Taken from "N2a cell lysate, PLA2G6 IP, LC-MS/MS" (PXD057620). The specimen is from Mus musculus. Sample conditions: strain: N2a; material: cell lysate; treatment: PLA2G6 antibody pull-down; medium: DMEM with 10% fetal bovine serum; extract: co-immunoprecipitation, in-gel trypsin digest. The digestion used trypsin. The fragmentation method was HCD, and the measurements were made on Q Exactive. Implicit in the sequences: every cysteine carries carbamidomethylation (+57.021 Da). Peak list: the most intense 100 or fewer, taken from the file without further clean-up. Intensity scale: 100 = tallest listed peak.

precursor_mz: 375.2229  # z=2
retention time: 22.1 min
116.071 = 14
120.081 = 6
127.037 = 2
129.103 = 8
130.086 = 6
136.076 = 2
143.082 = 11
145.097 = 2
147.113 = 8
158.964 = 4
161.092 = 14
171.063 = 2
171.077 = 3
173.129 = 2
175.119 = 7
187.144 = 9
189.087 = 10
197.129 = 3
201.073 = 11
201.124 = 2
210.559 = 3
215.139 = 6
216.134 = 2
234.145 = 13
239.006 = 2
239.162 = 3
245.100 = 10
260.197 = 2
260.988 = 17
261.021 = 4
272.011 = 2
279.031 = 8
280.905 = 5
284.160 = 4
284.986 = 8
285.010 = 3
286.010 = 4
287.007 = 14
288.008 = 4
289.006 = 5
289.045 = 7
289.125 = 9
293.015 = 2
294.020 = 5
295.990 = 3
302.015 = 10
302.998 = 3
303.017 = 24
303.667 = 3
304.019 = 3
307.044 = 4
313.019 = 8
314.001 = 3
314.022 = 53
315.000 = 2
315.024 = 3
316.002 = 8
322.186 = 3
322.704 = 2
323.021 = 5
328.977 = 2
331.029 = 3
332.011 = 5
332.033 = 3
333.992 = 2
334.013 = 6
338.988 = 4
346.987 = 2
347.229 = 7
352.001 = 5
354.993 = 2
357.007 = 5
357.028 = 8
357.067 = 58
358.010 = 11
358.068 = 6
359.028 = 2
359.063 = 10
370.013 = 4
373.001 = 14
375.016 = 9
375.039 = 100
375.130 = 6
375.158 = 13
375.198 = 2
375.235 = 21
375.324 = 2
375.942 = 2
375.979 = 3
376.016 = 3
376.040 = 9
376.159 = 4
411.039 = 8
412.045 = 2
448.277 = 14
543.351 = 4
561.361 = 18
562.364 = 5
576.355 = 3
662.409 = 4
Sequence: STLSTIK
Match probability: 0.90
Runners-up: none found
Mods: none
Monoisotopic mass: 748.4331 Da
Precursor error: -2.4 ppm
Explained intensity: 13%
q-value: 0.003
Source protein: Ubiquitin carboxyl-terminal hydrolase 44 (Usp44, Q8C2S0)
Measured neutral mass: 748.431 Da
Order not shown by the fragments: S4-T5
Matched peaks: 147.11: y1 | 260.20: y2 | 448.28: y4 | 561.36: y5 | 662.41: y6 | 189.09: b2 | 129.10: y1-H2O | 130.09: y1-NH3 | 543.35: y5-H2O | 322.70: y6-H2O^2 | 171.08: b2-H2O | 284.16: b3-H2O | 161.09: a2 | 562.36: y5 13C